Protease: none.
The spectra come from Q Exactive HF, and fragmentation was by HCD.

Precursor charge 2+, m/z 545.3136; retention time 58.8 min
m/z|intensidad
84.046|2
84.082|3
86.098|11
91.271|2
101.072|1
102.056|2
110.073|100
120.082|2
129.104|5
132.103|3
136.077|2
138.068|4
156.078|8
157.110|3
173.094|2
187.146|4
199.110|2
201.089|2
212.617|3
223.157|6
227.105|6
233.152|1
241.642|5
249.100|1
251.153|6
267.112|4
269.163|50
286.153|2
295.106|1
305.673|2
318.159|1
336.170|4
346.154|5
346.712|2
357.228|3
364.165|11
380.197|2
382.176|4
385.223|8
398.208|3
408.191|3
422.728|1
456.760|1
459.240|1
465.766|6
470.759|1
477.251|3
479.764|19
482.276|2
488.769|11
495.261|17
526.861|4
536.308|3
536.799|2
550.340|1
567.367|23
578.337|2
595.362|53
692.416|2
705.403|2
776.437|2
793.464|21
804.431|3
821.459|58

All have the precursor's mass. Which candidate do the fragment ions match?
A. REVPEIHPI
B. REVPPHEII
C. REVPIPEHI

Answer: C
Matched b and y ions stand at 8 for A, 8 for B and 14 for C.

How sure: 0.99
Peaks accounted for:
ion	m/z
Imm-H	110.073
b7	821.459
b5	595.362
y2	269.163
a5	567.367
a7	793.464
b8++	479.764
y4	495.261
internal-PEH	364.165
Imm-L/I	86.098
b3	385.223
internal-PE	227.105
y2-H2O	251.153
internal-PEH-H2O	346.154
b4++	241.642
internal-EH	267.112
parent-H2O++	536.308
y1	132.103
b7-NH3	804.431
a3	357.228
y4-H2O	477.251
y3	398.208
b6	692.416
b2	286.153
parent-NH3++	536.799
y3-H2O	380.197
b6++	346.712
Imm-E	102.056
internal-PE-CO	199.110
b5-NH3	578.337
b4	482.276
Imm-E-H2O	84.046
y6	705.403
b8-H2O++	470.759
internal-EH-H2O	249.100